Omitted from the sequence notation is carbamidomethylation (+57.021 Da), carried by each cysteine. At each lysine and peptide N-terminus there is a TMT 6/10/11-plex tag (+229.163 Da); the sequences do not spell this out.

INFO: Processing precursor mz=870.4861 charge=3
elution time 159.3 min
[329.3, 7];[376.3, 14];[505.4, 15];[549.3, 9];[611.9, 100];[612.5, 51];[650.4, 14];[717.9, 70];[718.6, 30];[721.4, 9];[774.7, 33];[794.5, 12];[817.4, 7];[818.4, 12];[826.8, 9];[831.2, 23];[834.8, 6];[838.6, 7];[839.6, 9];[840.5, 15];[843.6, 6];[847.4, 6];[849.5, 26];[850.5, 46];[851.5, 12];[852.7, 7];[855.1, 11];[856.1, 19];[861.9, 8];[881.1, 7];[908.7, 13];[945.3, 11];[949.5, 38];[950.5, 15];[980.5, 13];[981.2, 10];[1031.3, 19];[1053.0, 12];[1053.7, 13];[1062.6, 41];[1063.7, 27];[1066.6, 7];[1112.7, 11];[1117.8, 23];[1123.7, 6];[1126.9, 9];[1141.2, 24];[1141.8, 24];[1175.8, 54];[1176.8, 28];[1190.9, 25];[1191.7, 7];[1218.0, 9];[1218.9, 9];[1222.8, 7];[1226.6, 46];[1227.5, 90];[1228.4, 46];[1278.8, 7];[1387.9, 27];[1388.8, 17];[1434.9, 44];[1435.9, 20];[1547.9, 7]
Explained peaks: y(1) +K (376.3), y(2) +E (505.4), y(4) +CE (794.5), y(6) +KA (1222.8), y(6)(2+) (611.9), y(8) +PD (1434.9), y(8)(2+) (717.9), y(9) +L (1547.9), y(9)(2+) (774.7), y(10)(2+) +L (831.2), y(12)(2+) +EV (945.3), y(13)(2+) +A (980.5), y(14)(2+) +T (1031.3), y(15)(2+) +Y (1112.7), y(16)(2+) +G (1141.2), b(1) +V (329.3), b(3) +GY (549.3), b(4) +T (650.4), b(5) +A (721.4), b(6) +E (850.5), b(7) +V (949.5), b(8) +L (1062.6), b(9) +L (1175.8), b(11) +PD (1387.9), b(13)(2+) +KA (908.7), b(15)(2+) +CE (1053.0), b(16)(2+) +E (1117.8), y(5)-H2O (847.4), b(6) M+1 (851.5), b(7) M+1 (950.5), b(8) M+1 (1063.7), b(9) M+1 (1176.8), b(11) M+1 (1388.8), y(8) M+1 (1435.9)
Top candidate: VGYTAEVLLPDKACEEK 0.99
Mods: only the fixed ones | Chemical formula: C108[13C]12H196N23[15N]3O35S | Monoisotopic mass: 2608.4391 Da | Precursor mass error: -1.0 ppm | Explained intensity: 60% | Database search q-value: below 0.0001 | Neutral mass: 2608.436 Da | Residues the ladder does not order: P10-D11, K12-A13, C14-E15

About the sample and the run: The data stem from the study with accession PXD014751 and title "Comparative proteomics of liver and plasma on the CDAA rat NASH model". The specimen is from Rattus norvegicus. Experimental condition: strain: Han Wistar (RjHan:WI); time: 12 weeks on diet; diet: CDAA and CSAA animals mixed in one TMT plex. Digestion of the proteins employed trypsin. The instrument was Orbitrap Fusion Lumos, and the fragmentation method was CID. MS2 resolution: low (0.5 m/z tolerance).